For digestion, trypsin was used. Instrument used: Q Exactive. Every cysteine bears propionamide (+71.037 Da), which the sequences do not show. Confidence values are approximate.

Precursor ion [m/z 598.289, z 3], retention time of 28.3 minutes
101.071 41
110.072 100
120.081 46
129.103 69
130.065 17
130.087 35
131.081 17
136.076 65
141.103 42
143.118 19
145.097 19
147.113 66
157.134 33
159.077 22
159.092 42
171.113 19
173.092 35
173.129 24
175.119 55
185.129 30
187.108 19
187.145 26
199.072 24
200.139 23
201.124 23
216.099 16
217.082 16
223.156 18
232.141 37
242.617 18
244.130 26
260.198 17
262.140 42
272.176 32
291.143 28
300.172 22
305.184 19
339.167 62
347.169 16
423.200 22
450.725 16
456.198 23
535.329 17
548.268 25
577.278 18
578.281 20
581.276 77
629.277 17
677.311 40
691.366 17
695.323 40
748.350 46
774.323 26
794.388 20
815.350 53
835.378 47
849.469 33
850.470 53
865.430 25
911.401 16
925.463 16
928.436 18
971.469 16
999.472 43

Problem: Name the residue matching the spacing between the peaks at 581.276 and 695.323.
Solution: It works out to 114.047, which fits asparagine (N) (residue mass 114.043).

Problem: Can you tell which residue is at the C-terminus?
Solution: R, that is, arginine.

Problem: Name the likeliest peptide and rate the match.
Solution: MDRPEWIAVNPHDGR (99%)

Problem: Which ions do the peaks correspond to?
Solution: 110.072 = imm H, 159.092 = imm W, 175.119 = y1, 232.141 = y2, 242.617 = y4 2+, 291.143 = y5 2+, 347.169 = y3, 581.276 = y5, 629.277 = b5, 677.311 = y6-H2O, 695.323 = y6, 794.388 = y7, 815.350 = b6, 865.430 = y8, 911.401 = b7-NH3, 928.436 = b7, 999.472 = b8

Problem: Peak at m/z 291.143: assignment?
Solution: The peak at m/z 291.143 belongs to y5 2+, i.e. the last 5 residues (PHDGR), charge 2+.

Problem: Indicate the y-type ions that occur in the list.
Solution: y1, y2, y3, y4, y5, y6, y7 and y8.